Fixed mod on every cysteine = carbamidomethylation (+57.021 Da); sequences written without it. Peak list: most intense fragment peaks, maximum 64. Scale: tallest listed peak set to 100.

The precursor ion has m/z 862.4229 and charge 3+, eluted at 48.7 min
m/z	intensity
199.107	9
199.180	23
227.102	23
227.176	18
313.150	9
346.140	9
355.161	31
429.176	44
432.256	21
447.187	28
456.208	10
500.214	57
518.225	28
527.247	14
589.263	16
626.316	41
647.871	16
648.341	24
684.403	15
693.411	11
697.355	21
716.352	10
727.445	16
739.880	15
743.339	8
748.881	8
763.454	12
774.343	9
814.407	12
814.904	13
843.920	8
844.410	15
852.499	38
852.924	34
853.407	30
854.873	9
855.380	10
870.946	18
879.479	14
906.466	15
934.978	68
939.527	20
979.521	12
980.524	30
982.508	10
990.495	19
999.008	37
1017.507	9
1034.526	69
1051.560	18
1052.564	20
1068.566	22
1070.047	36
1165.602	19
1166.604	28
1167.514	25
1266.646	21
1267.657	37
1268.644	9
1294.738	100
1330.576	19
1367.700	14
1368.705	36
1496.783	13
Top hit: (pyro)-QAYTAAQGALEEANRGEDKPNQLK (90%)
PTMs: cyclisation to pyroglutamate on the N-terminus
Chemical formula: C109H173N33O40
Precursor error: -1.9 ppm
Backbone bonds with an ion: 9 of 23
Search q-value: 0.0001
Taxon: Synechocystis sp.
Observed mass: 2584.247 Da
Order not shown by the fragments: Q1-Y3, E11-D18, K19-K24
Ions assigned:
- 346.140: b3
- 429.176: b4-H2O
- 447.187: b4
- 500.214: b5-H2O
- 518.225: b5
- 589.263: b6
- 727.445: y6
- 774.343: b8
- 814.407: y14^2+
- 814.904: y14^2+ isotope
- 870.946: y15^2+
- 906.466: y16^2+
- 934.978: y17^2+
- 990.495: y18-NH3^2+
- 999.008: y18^2+
- 1034.526: y19^2+
- 1070.047: y20^2+

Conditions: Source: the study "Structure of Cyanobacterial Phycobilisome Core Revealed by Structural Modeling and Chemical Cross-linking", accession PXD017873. This sample is of Synechocystis sp. PCC 6803 substr. GT-S origin. Sample details: treatment: BS3 chemical cross-linking. Digestion: trypsin. Spectrometer: Q Exactive HF.